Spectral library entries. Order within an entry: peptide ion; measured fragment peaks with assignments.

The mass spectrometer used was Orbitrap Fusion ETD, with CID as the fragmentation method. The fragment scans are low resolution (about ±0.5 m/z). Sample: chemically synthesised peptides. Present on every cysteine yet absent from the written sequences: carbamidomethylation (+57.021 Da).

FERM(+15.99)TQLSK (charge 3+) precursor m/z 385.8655
• 374.13, 100%
• 379.88, 95% parent-H2O+++
• 440.31, 93% y7++
• 364.65, 74%
• 358.70, 54%
• 504.68, 43% y8++
• 347.16, 39% y3
• 368.01, 34%
• 505.35, 32%
• 431.39, 31%
• 249.09, 26% a2
• 496.38, 23%
• 277.09, 19% b2
• 120.05, 17% Imm-F
• 377.31, 14%
• 352.84, 12%
• 495.67, 12%
• 396.26, 12% b6-H2O++
• 405.14, 11% b6++ or a3
• 341.16, 11% b5++
• 349.56, 11%
• 366.88, 10%
• 408.31, 10%
• 529.33, 10%
• 475.22, 10% y4
• 362.27, 9% y6++
• 332.02, 9%
• 472.86, 9%
• 234.11, 9% y2
• 290.60, 8% b4++
• 350.29, 8%
• 307.89, 8%
• 369.11, 8%
• 432.26, 8%
• 363.70, 7%
• 327.26, 7%
• 333.09, 7%
• 376.39, 7%
• 365.59, 7%
• 551.16, 7%
• 498.38, 7%
• 487.32, 7%
• 147.04, 7% y1
• 433.11, 6%
• 258.18, 6%
• 372.14, 6%
• 371.23, 6%
• 129.11, 6%
• 348.17, 6%
• 534.20, 6%
• 186.04, 6%
• 576.23, 6%
• 461.79, 6%
• 441.36, 5%
• 458.24, 5%
• 506.73, 5%
• 447.78, 5%
• 520.78, 5%
• 373.13, 5%
• 355.79, 5%
• 405.82, 4%
• 456.39, 4%
• 340.44, 4%
• 499.33, 4%
• 464.82, 4%
• 514.23, 4%
• 486.27, 4%
• 493.77, 4%
• 453.31, 4%
• 542.10, 4%
• 130.04, 4%
• 464.01, 4%
• 329.12, 4%
• 457.25, 4%
• 463.07, 4%
• 580.14, 3%
• 452.54, 3%
• 512.33, 3%
• 488.34, 3%
• 342.31, 3%
• 175.05, 3%
• 231.05, 3%
• 476.19, 3% y4 isotope
• 250.03, 3%
• 353.95, 3%
• 217.13, 3%
• 201.04, 3%
• 429.51, 3%
• 351.24, 3%
• 323.29, 3%
• 448.76, 3%
• 298.41, 3%
• 397.25, 3%
• 229.13, 3%
• 355.03, 3%
• 491.25, 3%
• 444.33, 3%
• 477.73, 3%
• 399.53, 3%
• 361.20, 3%
Chance of being right: 99%

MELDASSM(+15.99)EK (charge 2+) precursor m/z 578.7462
• 896.34, 100% y8
• 783.26, 51% y7
• 261.01, 47% b2
• 569.79, 38% parent-H2O++
• 597.20, 28% y5
• 668.23, 27% y6
• 560.29, 26% b5
• 897.27, 24% y8 isotope
• 374.12, 16% b3
• 233.03, 16% a2
• 489.15, 15% b4
• 510.15, 14% y4
• 784.24, 11% y7 isotope
• 1025.35, 11% y9
• 546.82, 10%
• 561.17, 9% b5 isotope
• 569.11, 5%
• 448.68, 5% y8++
• 669.24, 5% y6 isotope
• 187.97, 4%
• 598.21, 4% y5 isotope
• 647.20, 4% b6
• 423.15, 4% y3
• 550.34, 3%
• 1010.26, 3% b9
• 878.32, 3% y8-H2O
• 262.03, 3%
• 1026.29, 3% y9 isotope
• 244.03, 3% b2-NH3
• 447.05, 2%
• 513.22, 2% y9++
• 542.19, 2% b5-H2O
• 629.18, 2% b6-H2O
• 511.09, 2% y4 isotope
• 243.05, 2% b2-H2O
• 895.49, 2%
• 533.19, 2%
• 484.16, 2%
• 471.09, 2%
• 537.62, 2%
• 554.74, 2%
• 490.15, 2% b4 isotope
• 532.19, 2%
• 515.26, 2%
• 562.21, 2%
• 881.33, 2%
• 276.10, 2%
• 543.16, 2%
• 429.05, 2%
• 486.20, 2%
• 375.07, 2% b3 isotope
• 765.26, 1%
• 832.35, 1%
• 411.17, 1%
• 504.20, 1%
• 894.35, 1%
• 534.14, 1%
• 555.99, 1%
• 734.21, 1%
• 551.31, 1%
• 514.25, 1%
• 439.69, 1%
• 558.15, 1%
• 719.34, 1%
• 358.08, 1%
• 518.27, 1%
• 215.07, 1%
• 1007.35, 1%
• 546.21, 1%
• 340.13, 1%
Chance of being right: 99%

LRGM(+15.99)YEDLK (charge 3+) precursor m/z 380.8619
• 441.25, 100% b7++
• 260.09, 64% y2
• 371.40, 63%
• 374.36, 57%
• 362.35, 55%
• 375.02, 54%
• 359.29, 48%
• 535.20, 38%
• 361.58, 36%
• 359.90, 29%
• 363.06, 29%
• 368.78, 28%
• 372.22, 27%
• 305.21, 25%
• 353.21, 25%
• 456.42, 24%
• 514.34, 22% y8++
• 469.10, 22%
• 199.16, 21%
• 409.26, 21%
• 317.09, 21%
• 227.08, 20%
• 335.10, 19%
• 450.12, 19%
• 436.18, 18% y7++
• 352.25, 17%
• 504.14, 17% y4
• 542.25, 16%
• 253.05, 16%
• 667.24, 15% y5
• 506.42, 15%
• 474.21, 15% b4
• 432.10, 15%
• 541.26, 15%
• 497.37, 14%
• 364.10, 14%
• 129.02, 14%
• 543.15, 13%
• 469.97, 13%
• 369.78, 13%
• 261.09, 13%
• 309.71, 13%
• 333.98, 12%
• 347.21, 12%
• 147.00, 12% y1
• 270.12, 12% b2
• 532.35, 12%
• 391.74, 12%
• 242.04, 11%
• 191.50, 11%
• 427.04, 11%
• 343.11, 11%
• 505.32, 11%
• 440.25, 11%
• 237.67, 10% b4++
• 357.98, 10%
• 319.27, 10% b5++
• 531.21, 10%
• 327.17, 10% b3
• 533.14, 10%
• 351.43, 9%
• 333.11, 9%
• 519.10, 9%
• 337.39, 9%
• 513.58, 9%
• 271.21, 8%
• 515.26, 8%
• 486.19, 8%
• 442.23, 8%
• 354.23, 8%
• 500.08, 8%
• 205.78, 8%
• 201.00, 8%
• 366.28, 8%
• 345.03, 8%
• 303.14, 8%
• 470.93, 8%
• 521.43, 8%
• 424.30, 8%
• 586.26, 8%
• 499.10, 7%
• 432.70, 7%
• 345.93, 7%
• 135.93, 7%
• 293.30, 7%
• 637.21, 7% b5
• 522.31, 7%
• 348.32, 7%
• 272.12, 7%
• 534.31, 7%
• 485.23, 6%
• 229.03, 6%
• 235.08, 6%
• 231.08, 6%
• 233.06, 6%
• 307.42, 6%
• 338.18, 6%
• 332.03, 6%
• 414.30, 6%
• 365.09, 6%
Chance of being right: 99%